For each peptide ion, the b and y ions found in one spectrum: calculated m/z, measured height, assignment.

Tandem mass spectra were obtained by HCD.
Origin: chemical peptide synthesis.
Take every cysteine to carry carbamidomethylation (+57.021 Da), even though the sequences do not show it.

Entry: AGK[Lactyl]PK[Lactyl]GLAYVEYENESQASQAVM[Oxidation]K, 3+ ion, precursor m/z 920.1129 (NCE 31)
129.066	6	b2
147.113	40	y1
294.148	74	y2
329.182	100	b3
393.217	38	y3
426.235	10	b4
434.250	13	b8++
464.254	29	y4
515.782	1	b9++
565.316	1	b10++
592.312	15	y5
626.351	26	b5
629.838	4	b11++
679.344	35	y6
683.372	6	b6
750.381	47	y7
796.456	36	b7
867.493	54	b8
878.440	19	y8
897.433	7	b15++
965.472	45	y9
1030.557	20	b9
1038.483	4	y18++
1129.625	10	b10
1183.561	2	b21++
1208.558	19	y11
1215.578	7	y21++
1258.668	28	b11
1337.600	7	y12
1550.774	1	b13
1962.875	4	y17

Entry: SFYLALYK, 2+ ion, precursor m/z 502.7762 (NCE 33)
147.113	73	y1
235.108	22	b2
310.176	64	y2
398.171	8	b3
423.260	25	y3
494.297	73	y4
607.381	37	y5
770.445	100	y6

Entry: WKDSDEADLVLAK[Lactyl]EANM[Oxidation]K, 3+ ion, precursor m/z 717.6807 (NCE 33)
147.113	30	y1
294.148	17	y2
404.697	20	y6++
408.191	39	y3
440.216	14	y7++
474.191	30	b8++
479.228	33	y4
496.758	13	y8++
530.733	17	b9++
608.271	50	y5
632.267	10	b5
761.310	8	b6
808.387	50	y6
832.347	8	b7
879.424	76	y7
947.374	100	b8
992.508	52	y8
1060.458	91	b9
1091.577	13	y9
1159.527	50	b10
1343.648	10	b12

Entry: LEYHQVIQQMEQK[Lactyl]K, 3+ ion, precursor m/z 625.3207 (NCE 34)
147.113	18	y1
243.134	15	b2
336.161	10	b5++
347.229	44	y2
368.189	2	y5++
385.695	7	b6++
475.287	16	y3
506.267	2	b8++
543.256	14	b4
570.296	4	b9++
604.330	41	y4
671.315	56	b5
735.371	51	y5
770.383	100	b6
863.429	27	y6
864.425	9	b13++
883.467	44	b7
991.488	13	y7
1011.526	11	b8
1104.572	6	y8
1139.584	5	b9

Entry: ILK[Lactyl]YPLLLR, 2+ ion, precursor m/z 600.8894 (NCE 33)
175.119	19	y1
227.175	13	b2
288.203	7	y2
306.216	4	y5++
401.287	4	y3
427.292	33	b3
514.371	3	y4
544.347	2	y8++
611.424	100	y5
774.487	99	y6
974.603	97	y7
1087.687	13	y8

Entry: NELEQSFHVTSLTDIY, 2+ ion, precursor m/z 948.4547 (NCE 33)
182.081	11	y1
244.093	100	b2
295.165	23	y2
357.177	65	b3
486.219	20	b4
614.278	7	b5
701.310	6	b6
985.437	31	b8
1048.531	7	y9
1084.506	40	b9
1185.553	21	b10
1272.585	16	b11
1385.670	9	b12
1601.744	36	b14

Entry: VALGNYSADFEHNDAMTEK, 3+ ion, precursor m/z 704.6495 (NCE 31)
147.113	100	y1
171.113	63	b2
276.155	9	y2
284.197	3	b3
341.218	21	b4
377.203	9	y3
455.261	1	b5
473.208	17	y8++
508.244	1	y4
579.281	7	y5
611.264	11	y10++
668.777	8	y11++
694.308	4	y6
747.812	31	y13++
802.852	3	b15++
808.351	5	y7
829.344	15	y14++
886.365	16	y15++
914.876	21	y16++
945.409	13	y8
971.418	11	y17++
983.418	1	b18++
1074.452	6	y9
1221.521	24	y10
1336.547	6	y11
1407.584	6	y12
1494.617	2	y13

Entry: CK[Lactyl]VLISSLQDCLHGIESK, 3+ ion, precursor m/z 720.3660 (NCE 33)
147.113	61	y1
234.145	100	y2
363.187	38	y3
476.271	9	y4
533.293	99	y5
670.352	71	y6
783.436	21	y7
1006.993	26	b17++

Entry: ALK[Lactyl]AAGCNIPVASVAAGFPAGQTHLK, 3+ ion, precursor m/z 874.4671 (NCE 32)
147.113	18	y1
185.128	9	b2
260.197	6	y2
342.195	5	y6++
385.245	66	b3
397.256	4	y3
426.240	24	y8++
429.711	16	b8++
456.282	26	b4
498.303	10	y4
527.319	27	b5
563.804	4	y11++
599.322	3	y12++
683.383	5	y6
744.371	2	b7
754.421	10	y7
783.919	2	b16++
825.952	7	y17++
851.473	100	y8
858.414	12	b8
885.964	9	b18++
971.498	1	b9
998.542	13	y9
1055.563	38	y10
1068.551	1	b10
1113.073	2	b23++
1119.078	1	y23++
1126.600	32	y11
1181.602	3	b24++
1197.637	52	y12
1238.656	4	b12
1383.738	8	y14
1454.775	20	y15
1553.844	4	y16
1650.896	16	y17
1878.023	6	y19

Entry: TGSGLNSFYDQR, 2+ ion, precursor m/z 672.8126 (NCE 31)
159.076	39	b2
175.119	18	y1
246.108	11	b3
303.130	15	b4
303.178	100	y2
408.188	1	y6++
416.214	11	b5
418.204	19	y3
465.209	2	y7++
530.257	3	b6
550.262	1	y9++
581.268	31	y4
593.778	1	y10++
617.289	2	b7
622.289	1	y11++
728.336	33	y5
764.357	1	b8
815.368	55	y6
927.421	1	b9
929.411	82	y7
1042.495	14	y8
1099.517	19	y9
1170.506	1	b11
1186.549	8	y10
1243.570	2	y11

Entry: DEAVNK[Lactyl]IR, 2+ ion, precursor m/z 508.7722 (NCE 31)
175.119	30	y1
245.077	100	b2
288.203	14	y2
301.685	1	y4++
316.114	49	b3
351.219	2	y5++
365.174	1	b6++
386.737	2	y6++
415.182	5	b4
488.319	12	y3
529.225	1	b5
602.362	86	y4
701.430	51	y5
729.341	4	b6
772.468	71	y6
842.425	1	b7